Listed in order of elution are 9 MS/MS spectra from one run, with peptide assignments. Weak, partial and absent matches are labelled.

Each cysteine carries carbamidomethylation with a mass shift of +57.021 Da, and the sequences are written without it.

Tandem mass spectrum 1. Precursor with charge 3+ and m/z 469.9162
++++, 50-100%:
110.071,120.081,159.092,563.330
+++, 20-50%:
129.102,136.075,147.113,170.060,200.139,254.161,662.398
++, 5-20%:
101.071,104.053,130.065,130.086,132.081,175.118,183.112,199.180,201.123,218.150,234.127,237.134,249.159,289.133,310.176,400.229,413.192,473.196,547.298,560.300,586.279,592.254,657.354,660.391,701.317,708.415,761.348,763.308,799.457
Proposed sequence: no confident match

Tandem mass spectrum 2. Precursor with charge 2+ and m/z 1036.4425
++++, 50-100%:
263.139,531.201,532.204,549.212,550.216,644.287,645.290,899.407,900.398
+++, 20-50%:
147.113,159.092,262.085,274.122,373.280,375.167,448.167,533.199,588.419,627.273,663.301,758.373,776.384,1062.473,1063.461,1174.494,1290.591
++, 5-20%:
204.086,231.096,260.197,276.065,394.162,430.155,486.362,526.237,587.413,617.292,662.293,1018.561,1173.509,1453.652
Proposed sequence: no confident match

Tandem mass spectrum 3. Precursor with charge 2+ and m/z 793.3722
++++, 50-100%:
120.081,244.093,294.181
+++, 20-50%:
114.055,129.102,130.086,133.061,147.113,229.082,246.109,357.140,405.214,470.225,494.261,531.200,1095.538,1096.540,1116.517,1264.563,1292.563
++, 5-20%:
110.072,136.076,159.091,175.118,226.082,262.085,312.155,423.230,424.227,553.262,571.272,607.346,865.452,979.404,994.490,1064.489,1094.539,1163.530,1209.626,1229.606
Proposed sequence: unidentified

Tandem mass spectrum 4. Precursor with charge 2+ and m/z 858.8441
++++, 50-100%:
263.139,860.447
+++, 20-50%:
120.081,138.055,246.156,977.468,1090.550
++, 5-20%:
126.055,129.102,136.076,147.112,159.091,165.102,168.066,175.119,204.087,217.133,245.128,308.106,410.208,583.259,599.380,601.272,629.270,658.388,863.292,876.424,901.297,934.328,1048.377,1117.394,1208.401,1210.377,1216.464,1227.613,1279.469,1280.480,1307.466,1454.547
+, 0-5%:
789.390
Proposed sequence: unassigned

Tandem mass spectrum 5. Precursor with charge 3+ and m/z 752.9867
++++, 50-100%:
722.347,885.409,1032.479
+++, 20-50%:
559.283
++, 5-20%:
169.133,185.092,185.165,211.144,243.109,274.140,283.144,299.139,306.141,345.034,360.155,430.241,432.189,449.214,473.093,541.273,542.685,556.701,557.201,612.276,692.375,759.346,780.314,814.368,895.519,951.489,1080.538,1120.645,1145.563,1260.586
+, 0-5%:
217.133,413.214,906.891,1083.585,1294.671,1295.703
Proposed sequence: unidentified

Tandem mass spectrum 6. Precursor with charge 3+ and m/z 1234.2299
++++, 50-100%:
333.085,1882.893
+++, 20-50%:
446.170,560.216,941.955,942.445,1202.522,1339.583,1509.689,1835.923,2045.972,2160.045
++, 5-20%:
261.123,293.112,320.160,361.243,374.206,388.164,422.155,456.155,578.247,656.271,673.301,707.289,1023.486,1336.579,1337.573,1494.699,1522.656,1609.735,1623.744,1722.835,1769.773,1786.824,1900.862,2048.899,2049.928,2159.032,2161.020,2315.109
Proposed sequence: unidentified

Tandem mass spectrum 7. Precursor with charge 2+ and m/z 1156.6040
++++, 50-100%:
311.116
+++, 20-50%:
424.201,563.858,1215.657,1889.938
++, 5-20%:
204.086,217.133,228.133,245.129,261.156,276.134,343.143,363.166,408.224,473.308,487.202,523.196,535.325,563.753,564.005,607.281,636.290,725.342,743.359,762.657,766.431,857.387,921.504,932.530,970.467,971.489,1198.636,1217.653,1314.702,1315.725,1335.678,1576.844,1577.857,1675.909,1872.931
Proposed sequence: none found

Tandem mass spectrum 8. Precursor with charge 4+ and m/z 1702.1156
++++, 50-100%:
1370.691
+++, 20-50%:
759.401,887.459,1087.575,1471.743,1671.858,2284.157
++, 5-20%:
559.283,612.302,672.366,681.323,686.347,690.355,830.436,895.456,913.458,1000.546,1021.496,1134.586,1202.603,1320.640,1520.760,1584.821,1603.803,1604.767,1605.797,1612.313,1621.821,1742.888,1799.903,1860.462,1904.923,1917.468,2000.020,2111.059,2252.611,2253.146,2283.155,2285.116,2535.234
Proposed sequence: unidentified

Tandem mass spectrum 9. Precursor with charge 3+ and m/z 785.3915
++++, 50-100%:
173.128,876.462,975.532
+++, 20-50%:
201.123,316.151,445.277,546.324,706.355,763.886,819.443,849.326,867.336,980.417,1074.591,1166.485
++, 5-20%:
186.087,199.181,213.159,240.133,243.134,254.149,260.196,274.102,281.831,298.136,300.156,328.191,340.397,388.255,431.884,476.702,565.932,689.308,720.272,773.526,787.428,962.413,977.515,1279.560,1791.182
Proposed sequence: no confident match

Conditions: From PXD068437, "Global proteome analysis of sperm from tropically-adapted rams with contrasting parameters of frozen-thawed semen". The origin of the sample is Ovis aries. The sample: strain: hair sheep. The enzyme used for digestion was trypsin. Acquired on Q Exactive Plus.